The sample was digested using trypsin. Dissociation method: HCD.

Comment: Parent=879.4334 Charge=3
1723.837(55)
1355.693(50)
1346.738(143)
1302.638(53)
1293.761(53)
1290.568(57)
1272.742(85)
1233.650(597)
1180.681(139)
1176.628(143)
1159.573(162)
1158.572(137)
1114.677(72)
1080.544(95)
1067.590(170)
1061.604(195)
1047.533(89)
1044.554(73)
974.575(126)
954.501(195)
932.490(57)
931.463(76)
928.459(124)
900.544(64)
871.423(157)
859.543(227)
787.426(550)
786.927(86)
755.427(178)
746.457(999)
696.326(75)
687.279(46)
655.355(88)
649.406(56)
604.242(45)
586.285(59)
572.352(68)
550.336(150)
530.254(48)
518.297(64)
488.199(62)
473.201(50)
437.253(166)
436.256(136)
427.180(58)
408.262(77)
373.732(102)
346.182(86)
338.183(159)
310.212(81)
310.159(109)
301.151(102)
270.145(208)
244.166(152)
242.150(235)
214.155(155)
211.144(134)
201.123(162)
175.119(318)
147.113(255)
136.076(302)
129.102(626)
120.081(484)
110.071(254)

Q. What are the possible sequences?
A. {"AAASMGDTLSEQQLGDSDIPVIVYR": "99%"}

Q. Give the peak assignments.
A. immonium Y at 136.076, y1 at 175.119, int(LS) at 201.123, int(IP) at 211.144, int(QL-CO) at 214.155, int(QL) at 242.150, b4 at 301.151, int(IPV) at 310.212, y2 at 338.183, y6^2 at 373.732, y3 at 437.253, int(SEQQ) at 473.201, y4 at 550.336, b7 at 604.242, y5 at 649.406, b8-H2O at 687.279, y6 at 746.457, y7 at 859.543, y8 at 974.575, y9 at 1061.604, y21-H2O^2 at 1159.573, y10 at 1176.628, y11 at 1233.650, b13 at 1290.568, y12 at 1346.738